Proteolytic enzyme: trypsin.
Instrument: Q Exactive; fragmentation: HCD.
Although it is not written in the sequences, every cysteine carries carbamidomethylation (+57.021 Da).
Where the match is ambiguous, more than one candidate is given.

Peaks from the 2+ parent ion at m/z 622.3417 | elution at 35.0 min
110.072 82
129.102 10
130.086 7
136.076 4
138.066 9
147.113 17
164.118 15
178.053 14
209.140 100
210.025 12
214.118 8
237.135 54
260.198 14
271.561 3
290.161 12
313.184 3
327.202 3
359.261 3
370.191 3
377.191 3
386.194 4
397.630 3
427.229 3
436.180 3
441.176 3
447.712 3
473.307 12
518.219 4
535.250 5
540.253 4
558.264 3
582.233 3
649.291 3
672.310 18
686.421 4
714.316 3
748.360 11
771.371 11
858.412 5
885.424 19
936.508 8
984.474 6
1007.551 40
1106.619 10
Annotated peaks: [(147.113, "y1 +K"), (260.198, "y2 +L"), (359.261, "y3 +V"), (473.307, "y4 +N"), (686.421, "y6 +NV"), (936.508, "y8 +SY"), (1007.551, "y9 +A"), (1106.619, "y10 +V"), (237.135, "b2 +HV"), (558.264, "b5 +ASY"), (672.310, "b6 +N"), (771.371, "b7 +V"), (386.194, "b7^2+"), (885.424, "b8 +N"), (984.474, "b9 +V"), (129.102, "y1-18"), (130.086, "y1-17"), (290.161, "b3-18"), (377.191, "b4-18"), (540.253, "b5-18"), (209.140, "a2"), (214.118, "NV internal"), (313.184, "VNV internal"), (327.202, "NVL internal"), (427.229, "NVNV internal"), (436.180, "ASYN internal"), (110.072, "immonium H"), (136.076, "immonium Y")]
Ranking:
1) HVASYNVNVLK [99%]
Precursor mass error: -2.6 ppm
Intensity explained: 83%
Bond coverage: 9 of 10
Order taken from the database: S4-Y5